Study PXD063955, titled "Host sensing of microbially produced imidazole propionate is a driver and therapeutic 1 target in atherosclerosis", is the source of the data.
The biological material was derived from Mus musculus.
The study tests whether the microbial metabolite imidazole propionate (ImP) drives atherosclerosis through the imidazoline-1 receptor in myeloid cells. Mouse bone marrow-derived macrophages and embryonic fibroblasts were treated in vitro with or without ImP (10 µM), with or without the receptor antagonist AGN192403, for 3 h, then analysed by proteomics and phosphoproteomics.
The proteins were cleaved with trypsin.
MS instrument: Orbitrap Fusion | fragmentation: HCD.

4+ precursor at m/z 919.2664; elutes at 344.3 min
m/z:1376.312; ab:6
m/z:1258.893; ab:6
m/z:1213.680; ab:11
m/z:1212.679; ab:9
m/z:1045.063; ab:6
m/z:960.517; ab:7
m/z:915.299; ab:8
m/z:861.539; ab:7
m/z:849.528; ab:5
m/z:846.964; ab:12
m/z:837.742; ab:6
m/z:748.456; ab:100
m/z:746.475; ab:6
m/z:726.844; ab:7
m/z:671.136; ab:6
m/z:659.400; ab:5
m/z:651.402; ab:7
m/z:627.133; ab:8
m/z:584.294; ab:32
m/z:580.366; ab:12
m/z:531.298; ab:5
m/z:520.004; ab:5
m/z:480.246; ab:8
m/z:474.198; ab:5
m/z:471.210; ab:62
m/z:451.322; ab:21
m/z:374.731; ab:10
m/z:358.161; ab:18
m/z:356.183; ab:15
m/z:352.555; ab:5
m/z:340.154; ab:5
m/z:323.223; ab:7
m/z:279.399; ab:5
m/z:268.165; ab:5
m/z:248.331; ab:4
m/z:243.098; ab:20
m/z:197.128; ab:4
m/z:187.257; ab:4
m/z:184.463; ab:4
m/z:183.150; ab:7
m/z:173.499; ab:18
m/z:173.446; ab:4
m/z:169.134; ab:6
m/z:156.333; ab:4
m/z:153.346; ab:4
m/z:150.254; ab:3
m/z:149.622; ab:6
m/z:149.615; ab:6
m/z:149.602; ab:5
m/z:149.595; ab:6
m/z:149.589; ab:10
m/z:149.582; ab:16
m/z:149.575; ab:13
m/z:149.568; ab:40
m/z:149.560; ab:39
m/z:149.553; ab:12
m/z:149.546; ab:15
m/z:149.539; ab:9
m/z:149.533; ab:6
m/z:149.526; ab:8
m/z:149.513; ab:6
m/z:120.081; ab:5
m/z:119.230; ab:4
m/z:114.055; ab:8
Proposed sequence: (+42.01)-AELDLIAPGPLTGVTAHPLAPLGPDPVSAIPAEK(+304.21)
Certainty: 90%
PTMs: acetylation on the N-terminus and a TMTpro tag on K34 | Formula: C162[13C]7H274N38[15N]2O50 | Calculated mass: 3673.0303 Da | Precursor mass error: +1.7 ppm | Protein: Tripartite motif-containing 16 (Trim16, Q5SVT2) | Protein's organism: Mus musculus | Order not shown by the fragments: I6-A29
Marked peaks:
- y4, 748.456
- b4, 471.210
- b5, 584.294
- y1, 451.322
- b2, 243.098
- internal-ELD, 358.161
- b3, 356.183
- y2, 580.366
- y4 2+, 374.731
- y22-NH3 2+, 1212.679
- internal-PLGPD, 480.246
- b1, 114.055
- y5, 861.539
- y3, 651.402
- internal-PV-CO, 169.134
- internal-ELD-H2O, 340.154
- internal-GPL, 268.165
- internal-PV, 197.128